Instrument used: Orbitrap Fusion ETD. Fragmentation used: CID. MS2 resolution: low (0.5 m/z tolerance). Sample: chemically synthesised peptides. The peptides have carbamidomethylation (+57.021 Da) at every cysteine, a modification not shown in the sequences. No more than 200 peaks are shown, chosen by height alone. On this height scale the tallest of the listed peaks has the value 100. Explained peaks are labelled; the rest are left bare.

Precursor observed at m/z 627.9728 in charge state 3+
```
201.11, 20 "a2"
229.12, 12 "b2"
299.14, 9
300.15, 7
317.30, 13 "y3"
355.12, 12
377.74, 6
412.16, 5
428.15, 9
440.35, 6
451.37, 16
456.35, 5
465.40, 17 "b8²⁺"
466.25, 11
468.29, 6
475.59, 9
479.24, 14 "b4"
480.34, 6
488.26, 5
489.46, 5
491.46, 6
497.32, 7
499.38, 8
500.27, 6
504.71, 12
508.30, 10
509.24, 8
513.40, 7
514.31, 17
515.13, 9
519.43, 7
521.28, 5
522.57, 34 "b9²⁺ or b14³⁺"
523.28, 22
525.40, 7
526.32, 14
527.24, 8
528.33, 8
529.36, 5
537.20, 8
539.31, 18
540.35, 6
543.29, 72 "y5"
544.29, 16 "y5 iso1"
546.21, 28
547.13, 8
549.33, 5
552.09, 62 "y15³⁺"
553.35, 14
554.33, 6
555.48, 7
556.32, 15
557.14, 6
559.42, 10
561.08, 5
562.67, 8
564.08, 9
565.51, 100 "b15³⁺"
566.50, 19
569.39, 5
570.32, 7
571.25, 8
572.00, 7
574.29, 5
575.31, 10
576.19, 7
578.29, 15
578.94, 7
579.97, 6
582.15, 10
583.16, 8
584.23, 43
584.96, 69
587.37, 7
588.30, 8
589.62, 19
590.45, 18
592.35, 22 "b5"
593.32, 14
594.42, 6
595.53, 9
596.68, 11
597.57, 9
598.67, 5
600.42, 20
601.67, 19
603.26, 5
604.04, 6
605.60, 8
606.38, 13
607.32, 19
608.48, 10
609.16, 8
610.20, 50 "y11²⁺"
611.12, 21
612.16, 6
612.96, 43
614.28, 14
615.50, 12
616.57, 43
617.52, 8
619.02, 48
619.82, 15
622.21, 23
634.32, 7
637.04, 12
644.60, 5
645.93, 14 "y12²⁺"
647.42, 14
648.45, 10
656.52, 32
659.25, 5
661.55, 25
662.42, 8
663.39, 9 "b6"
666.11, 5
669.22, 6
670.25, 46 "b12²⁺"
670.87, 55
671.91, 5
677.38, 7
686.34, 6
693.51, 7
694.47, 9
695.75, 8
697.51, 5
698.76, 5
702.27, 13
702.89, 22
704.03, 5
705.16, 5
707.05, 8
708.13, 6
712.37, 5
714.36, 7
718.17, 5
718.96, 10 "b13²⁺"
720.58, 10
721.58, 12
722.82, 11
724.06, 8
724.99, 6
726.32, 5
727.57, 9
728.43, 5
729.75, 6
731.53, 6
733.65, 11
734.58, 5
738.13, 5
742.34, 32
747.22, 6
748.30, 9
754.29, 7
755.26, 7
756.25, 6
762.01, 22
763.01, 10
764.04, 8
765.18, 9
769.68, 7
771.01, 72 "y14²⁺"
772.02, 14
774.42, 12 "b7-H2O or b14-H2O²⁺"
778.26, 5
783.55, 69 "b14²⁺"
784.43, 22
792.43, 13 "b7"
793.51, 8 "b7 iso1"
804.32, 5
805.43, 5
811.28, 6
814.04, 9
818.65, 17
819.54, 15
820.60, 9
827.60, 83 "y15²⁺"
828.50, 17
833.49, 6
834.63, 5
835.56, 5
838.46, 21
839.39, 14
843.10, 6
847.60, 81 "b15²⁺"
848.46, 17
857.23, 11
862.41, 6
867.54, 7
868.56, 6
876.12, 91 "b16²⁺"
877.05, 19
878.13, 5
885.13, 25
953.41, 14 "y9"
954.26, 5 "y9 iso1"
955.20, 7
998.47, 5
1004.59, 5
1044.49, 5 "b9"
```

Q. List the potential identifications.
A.
- DILHLAEHDGTHPEQGL (confidence 0.99)

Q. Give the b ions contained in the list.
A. b2, b4, b5, b6, b7, b8, b9, b12, b13, b14, b15 and b16.

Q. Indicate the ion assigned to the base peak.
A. Identity of m/z 565.51: b15³⁺ - the first 15 residues (DILHLAEHDGTHPEQ), charge 3+.